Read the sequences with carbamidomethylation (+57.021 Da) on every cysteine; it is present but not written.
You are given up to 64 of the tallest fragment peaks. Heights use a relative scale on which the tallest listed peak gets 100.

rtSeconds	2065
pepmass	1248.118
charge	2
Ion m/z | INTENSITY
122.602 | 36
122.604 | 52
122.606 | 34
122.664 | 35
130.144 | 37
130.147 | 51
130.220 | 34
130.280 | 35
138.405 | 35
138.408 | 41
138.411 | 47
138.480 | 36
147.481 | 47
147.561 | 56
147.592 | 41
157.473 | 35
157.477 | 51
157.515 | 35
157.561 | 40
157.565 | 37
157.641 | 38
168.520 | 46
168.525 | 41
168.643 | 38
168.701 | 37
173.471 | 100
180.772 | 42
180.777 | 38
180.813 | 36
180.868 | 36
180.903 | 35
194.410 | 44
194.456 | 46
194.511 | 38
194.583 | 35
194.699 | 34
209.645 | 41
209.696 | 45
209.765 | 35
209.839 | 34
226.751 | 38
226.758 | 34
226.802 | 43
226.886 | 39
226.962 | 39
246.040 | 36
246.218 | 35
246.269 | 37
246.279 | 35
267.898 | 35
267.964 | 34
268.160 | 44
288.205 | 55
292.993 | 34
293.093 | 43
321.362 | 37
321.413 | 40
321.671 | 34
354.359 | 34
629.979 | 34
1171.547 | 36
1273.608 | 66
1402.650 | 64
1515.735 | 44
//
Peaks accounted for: {"288.21": "y2 +LR", "1273.61": "y11", "1402.65": "y12 +E", "1515.74": "y13 +I"}
Top hit: YIFSNEILIEGENIDDLNDLR
Confidence: 0.60
Neutral mass: 2494.221 Da

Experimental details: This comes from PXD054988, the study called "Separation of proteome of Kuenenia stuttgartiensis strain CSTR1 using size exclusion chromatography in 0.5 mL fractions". The biological source of the sample is Candidatus Kuenenia stuttgartensis. The sample: run type: fraction series; strain: CSTR1; material: cell extract; extract: size exclusion fraction F4 (0.5 mL); fraction: F4. The protein sample was treated with trypsin for digestion. Tandem mass spectra were obtained on Orbitrap Fusion by means of HCD fragmentation.